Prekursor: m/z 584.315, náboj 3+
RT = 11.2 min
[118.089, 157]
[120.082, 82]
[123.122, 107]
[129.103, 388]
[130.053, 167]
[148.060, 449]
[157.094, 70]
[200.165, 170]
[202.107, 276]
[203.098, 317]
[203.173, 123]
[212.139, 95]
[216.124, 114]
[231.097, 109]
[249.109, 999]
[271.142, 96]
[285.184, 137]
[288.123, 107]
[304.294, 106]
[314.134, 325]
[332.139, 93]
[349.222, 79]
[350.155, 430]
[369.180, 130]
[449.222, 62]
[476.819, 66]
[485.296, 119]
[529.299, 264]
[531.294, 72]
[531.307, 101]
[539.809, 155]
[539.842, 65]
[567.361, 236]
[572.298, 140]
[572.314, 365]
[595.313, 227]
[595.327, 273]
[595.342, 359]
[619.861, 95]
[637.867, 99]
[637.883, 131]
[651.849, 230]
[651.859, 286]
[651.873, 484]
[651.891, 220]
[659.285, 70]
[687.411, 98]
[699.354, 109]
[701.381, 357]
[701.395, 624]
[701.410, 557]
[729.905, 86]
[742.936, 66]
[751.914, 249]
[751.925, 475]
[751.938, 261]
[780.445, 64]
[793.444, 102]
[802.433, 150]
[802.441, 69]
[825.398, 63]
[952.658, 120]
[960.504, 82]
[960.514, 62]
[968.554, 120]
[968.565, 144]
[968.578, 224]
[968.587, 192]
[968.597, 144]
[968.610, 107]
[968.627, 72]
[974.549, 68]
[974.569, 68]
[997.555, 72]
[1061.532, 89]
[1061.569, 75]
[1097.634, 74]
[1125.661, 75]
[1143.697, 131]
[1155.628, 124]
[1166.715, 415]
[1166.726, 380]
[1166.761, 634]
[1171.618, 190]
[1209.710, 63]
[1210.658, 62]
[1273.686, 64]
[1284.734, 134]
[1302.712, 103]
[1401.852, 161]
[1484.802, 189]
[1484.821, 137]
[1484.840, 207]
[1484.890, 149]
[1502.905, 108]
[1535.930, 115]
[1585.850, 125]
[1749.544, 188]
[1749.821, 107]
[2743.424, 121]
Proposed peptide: KTTIRLM[Oxidation]NSQLVTTE (almost certain)
Calculated mass: 1749.9295 Da
Bonds covered: 7 of 14
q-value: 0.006
From protein: Beta-galactoside alpha-2,6-sialyltransferase 1 (ST6GAL1, P15907)
Location: 226-240
Taxon: Homo sapiens
Annotation:
- y1, 148.060
- y2, 249.109
- y3, 350.155
- y4, 449.222
- b8, 974.549
- b9, 1061.569
- b9 2+, 531.294
- b10 2+, 595.327
- b11, 1302.712
- b11 2+, 651.859
- b12 2+, 701.395
- b13 2+, 751.925
- b14 2+, 802.441
- y2-H2O, 231.097
- y3-H2O, 332.139
- b2-H2O, 212.139
- b10-H2O, 1171.618
- b11-H2O, 1284.734
- b13-H2O, 1484.821
- b14-H2O, 1585.850
- b14-H2O 2+, 793.444

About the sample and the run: Species sampled: Homo sapiens. The sample: run type: fraction series; strain: IHW09004; material: HLA-homozygous B lymphoblastoid cells; medium: RPMI with 15% fetal bovine serum and sodium pyruvate; extract: HLA-DQ-bound peptides (SPVL3 antibody affinity eluate); fraction: RP-HPLC fraction 20. Enzyme field: none; sample not digested. Data were collected on TripleTOF 5600.